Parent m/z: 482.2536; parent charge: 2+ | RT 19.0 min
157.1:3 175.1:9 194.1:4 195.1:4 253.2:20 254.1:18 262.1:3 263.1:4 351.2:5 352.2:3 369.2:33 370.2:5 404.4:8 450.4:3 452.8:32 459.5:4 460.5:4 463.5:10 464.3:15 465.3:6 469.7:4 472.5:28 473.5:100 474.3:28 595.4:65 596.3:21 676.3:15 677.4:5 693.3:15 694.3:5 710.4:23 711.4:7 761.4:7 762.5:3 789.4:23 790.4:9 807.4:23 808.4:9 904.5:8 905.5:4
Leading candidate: RPDEPPPR
Confidence: 95%
Molecular formula: C41H66N14O13; Precursor error: -0.8 ppm; Stretches of unproven order: E4-P7
Annotated peaks: 157.1 -> y1-H2O+ | 175.1 -> y1+ | 369.2 -> y3+ or b3+ | 404.4 -> y7++ | 473.5 -> precursor-H2O++ | 595.4 -> y5+ | 596.3 -> y5+ isotope | 693.3 -> y6-NH3+ | 694.3 -> y6-NH3+ isotope | 710.4 -> y6+ | 711.4 -> y6+ isotope | 761.4 -> a7+ | 789.4 -> b7+ | 807.4 -> y7+ | 808.4 -> y7+ isotope

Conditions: Protease: trypsin. Measured on LTQ Orbitrap Velos (CID). MS2 resolution: low (0.5 m/z tolerance).